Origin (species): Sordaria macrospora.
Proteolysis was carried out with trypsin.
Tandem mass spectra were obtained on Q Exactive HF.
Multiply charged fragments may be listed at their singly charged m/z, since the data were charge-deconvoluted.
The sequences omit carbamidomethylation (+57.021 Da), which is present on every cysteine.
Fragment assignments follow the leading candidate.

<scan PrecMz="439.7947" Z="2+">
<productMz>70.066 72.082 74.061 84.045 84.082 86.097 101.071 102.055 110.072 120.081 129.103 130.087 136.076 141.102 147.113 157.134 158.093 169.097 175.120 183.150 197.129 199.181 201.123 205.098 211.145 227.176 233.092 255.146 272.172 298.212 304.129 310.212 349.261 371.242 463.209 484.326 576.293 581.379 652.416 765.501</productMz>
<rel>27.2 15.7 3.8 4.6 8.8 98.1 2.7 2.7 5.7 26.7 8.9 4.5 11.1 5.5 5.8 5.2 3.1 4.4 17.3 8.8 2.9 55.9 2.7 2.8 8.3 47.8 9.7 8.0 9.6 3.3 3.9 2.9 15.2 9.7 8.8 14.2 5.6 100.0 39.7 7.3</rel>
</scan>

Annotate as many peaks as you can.
imm P	70.066
imm V	72.082
imm L/I	86.097
int. AP-CO	141.102
y1-NH3	158.093
int. AP	169.097
y1	175.120
int. PL-CO	183.150
int. VP	197.129
a2	199.181
int. PL	211.145
b2	227.176
y2-NH3	255.146
y2	272.172
b3	298.212
int. PLV	310.212
y3	371.242
y4	484.326
y5	581.379
y6	652.416
y7	765.501

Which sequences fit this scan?
ILAPLVPR
Estimated confidence: confident

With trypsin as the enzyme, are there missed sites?
No.

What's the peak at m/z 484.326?
What appears at m/z 484.326 is y4, namely the last 4 residues (LVPR), charge 1+.

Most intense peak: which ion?
Assignment for m/z 581.379: y5, i.e. the last 5 residues (PLVPR), charge 1+.